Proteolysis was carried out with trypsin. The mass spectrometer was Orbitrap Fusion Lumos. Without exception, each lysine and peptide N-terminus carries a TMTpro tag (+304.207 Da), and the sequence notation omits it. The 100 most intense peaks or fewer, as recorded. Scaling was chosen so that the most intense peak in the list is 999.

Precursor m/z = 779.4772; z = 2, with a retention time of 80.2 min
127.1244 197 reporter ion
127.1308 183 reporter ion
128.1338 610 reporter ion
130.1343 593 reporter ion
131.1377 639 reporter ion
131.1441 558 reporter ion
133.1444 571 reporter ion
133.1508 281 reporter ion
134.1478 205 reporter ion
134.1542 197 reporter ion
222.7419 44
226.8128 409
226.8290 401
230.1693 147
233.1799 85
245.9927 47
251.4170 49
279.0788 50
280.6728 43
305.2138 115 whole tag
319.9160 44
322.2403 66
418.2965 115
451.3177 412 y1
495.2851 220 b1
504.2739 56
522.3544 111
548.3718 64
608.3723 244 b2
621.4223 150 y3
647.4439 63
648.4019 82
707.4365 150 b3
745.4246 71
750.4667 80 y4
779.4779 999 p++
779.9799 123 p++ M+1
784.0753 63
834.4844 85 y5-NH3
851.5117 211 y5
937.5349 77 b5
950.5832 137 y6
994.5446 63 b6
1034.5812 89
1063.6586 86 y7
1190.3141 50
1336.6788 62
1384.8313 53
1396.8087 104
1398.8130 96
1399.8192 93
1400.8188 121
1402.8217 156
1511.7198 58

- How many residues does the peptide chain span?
  Its length is 8 residues.

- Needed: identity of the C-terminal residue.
  Lysine, K.

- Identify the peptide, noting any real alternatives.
  W[Trp->Kynurenin]LVTEGLK
Posterior probability: 90%

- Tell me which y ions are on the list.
  y1, y3, y4, y5, y6 and y7.

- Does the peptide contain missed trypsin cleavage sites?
  The peptide contains none.

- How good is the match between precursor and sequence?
  Computed m/z 779.4784, giving -1.6 ppm error.